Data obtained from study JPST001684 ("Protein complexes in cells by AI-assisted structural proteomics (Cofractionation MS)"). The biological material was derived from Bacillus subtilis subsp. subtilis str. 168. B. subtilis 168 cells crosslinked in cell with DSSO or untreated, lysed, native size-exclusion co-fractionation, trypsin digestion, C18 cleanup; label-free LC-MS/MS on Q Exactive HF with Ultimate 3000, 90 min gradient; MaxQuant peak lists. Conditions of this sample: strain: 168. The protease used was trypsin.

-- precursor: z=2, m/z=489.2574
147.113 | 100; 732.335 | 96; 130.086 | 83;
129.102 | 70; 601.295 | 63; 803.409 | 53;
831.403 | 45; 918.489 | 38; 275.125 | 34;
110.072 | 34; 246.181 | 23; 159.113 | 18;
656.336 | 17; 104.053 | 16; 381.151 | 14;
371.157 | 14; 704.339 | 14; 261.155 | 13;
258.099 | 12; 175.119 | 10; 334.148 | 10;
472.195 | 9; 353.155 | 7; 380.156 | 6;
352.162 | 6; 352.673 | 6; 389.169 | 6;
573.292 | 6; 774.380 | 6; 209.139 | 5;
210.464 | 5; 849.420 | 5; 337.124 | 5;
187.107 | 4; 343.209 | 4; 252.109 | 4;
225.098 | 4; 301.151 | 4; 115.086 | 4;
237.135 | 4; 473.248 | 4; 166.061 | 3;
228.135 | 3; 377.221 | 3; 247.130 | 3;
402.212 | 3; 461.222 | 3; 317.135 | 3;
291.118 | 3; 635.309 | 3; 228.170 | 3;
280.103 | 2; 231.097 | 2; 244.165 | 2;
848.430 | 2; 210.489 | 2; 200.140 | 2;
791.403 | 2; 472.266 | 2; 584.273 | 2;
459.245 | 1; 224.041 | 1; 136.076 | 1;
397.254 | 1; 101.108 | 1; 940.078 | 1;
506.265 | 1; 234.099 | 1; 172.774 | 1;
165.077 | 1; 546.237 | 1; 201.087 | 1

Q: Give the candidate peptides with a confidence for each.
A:
- SVREEMVK	99%

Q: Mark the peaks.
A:
Imm-K: 101.11
Imm-M: 104.05
y1-H2O: 129.10
y1-NH3: 130.09
y1: 147.11
a2: 159.11
b2: 187.11
y2-H2O: 228.17
y2: 246.18
b5 2+: 301.15
b3: 343.21
y3: 377.22
y4: 506.27
internal-REEM: 546.24
b5-NH3: 584.27
b5: 601.30
y5: 635.31
a6: 704.34
b6: 732.34
y6-NH3: 774.38
y6: 791.40
a7: 803.41
b7: 831.40

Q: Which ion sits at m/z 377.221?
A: The m/z 377.221 peak is y3, meaning the last 3 residues (MVK), charge 1+.

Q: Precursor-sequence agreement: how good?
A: From the calculated m/z, 489.2579, an error of -0.9 ppm follows.

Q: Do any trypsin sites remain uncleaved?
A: It contains 1, located after R3.